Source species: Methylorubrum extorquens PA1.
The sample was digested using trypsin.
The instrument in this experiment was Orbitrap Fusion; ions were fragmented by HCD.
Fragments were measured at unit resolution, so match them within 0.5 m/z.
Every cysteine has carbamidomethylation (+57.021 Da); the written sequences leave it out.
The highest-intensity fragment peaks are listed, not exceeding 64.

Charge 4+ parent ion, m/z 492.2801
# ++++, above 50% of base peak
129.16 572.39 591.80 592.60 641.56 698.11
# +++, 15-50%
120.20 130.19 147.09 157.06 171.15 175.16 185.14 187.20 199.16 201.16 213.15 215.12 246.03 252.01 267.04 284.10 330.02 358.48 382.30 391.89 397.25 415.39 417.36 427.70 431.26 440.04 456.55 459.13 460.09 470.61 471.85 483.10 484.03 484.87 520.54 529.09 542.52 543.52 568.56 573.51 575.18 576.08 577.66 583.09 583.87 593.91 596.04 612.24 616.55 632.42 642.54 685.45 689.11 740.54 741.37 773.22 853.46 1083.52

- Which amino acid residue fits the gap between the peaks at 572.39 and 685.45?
  Observed 113.06, residue mass 113.08, matched to leucine or isoleucine (L/I).

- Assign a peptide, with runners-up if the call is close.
  AKASTLIVVDDIKVDNHK
Est. probability: 99%

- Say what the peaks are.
  - 129.16: y1-H2O
- 147.09: y1
- 284.10: y2
- 459.13: b5
- 484.87: y8^2
- 542.52: y9^2
- 572.39: b6
- 573.51: b6 M+1
- 591.80: y10^2
- 612.24: y5
- 632.42: y11-H2O^2 or y17^3
- 641.56: y11^2
- 685.45: b7
- 698.11: y12^2
- 740.54: y6
- 853.46: y7
- 1083.52: y9

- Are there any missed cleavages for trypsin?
  2 left uncut: after K2 and K13.